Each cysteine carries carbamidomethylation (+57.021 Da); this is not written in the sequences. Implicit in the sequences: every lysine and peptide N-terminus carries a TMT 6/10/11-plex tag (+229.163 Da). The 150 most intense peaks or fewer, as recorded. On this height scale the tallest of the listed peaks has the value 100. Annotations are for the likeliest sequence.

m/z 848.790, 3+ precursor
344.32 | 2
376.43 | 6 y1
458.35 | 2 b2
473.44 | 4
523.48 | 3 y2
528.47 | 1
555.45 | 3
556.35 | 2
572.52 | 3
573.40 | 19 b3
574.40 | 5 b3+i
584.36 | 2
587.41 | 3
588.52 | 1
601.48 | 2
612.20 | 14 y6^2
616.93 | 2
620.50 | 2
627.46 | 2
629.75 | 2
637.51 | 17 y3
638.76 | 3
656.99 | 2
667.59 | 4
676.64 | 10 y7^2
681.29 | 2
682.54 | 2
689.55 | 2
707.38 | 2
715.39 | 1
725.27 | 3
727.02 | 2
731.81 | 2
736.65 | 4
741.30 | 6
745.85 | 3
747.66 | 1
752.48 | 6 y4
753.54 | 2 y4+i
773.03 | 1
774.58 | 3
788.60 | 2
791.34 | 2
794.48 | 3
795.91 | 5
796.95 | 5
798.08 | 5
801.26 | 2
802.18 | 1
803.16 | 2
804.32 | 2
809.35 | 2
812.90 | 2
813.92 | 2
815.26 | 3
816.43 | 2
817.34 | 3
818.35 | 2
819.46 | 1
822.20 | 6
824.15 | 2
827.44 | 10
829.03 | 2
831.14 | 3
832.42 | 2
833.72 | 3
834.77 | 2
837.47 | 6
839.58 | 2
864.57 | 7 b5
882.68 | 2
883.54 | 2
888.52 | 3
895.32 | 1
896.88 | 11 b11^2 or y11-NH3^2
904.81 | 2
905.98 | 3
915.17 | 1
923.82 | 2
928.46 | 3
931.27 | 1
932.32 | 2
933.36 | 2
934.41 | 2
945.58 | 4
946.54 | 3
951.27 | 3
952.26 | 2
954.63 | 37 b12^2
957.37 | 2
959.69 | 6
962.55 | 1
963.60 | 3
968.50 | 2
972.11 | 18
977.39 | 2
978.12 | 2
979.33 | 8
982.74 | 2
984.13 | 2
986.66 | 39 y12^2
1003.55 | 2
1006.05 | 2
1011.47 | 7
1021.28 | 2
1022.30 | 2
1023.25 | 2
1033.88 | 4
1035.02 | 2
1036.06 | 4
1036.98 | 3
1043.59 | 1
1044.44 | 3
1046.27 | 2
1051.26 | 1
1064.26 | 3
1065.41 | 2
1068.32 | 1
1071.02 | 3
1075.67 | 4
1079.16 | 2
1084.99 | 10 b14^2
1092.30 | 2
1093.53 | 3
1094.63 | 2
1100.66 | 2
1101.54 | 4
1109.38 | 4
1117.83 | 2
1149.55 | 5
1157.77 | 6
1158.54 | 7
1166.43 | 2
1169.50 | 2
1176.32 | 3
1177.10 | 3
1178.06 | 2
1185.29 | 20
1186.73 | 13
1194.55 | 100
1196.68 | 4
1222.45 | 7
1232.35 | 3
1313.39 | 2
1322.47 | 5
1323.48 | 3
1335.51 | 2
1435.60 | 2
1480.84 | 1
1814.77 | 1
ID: NNDYQSIEELKDNFK
Assignment confidence: firm, 99%
Could also be: none in contention
Mods: only the fixed ones | Molecular formula: C104[13C]12H181N24[15N]3O36 | Intensity explained: 27% | Bond coverage: 9 of 14 | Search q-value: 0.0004 | Protein: Bromodomain-containing protein 7 (BRD7, Q9NPI1) | Position in protein: 187-201 | Taxon: Homo sapiens | Neutral mass: 2543.348 Da | Order not shown by the fragments: N1-N2, Y4-Q5, S6-E8, L10-K11

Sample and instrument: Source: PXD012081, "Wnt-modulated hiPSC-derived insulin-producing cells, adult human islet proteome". Derived from Homo sapiens. Conditions of this sample: run type: fraction series; material: hiPSC-derived pancreatic endocrine cells and adult pancreatic islets (mixed in TMT pool); extract: basic pH reversed-phase peptide fraction. The digesting enzyme was trypsin. Which instrument and fragmentation? Orbitrap Fusion and CID. The fragment scans are low resolution (about ±0.5 m/z).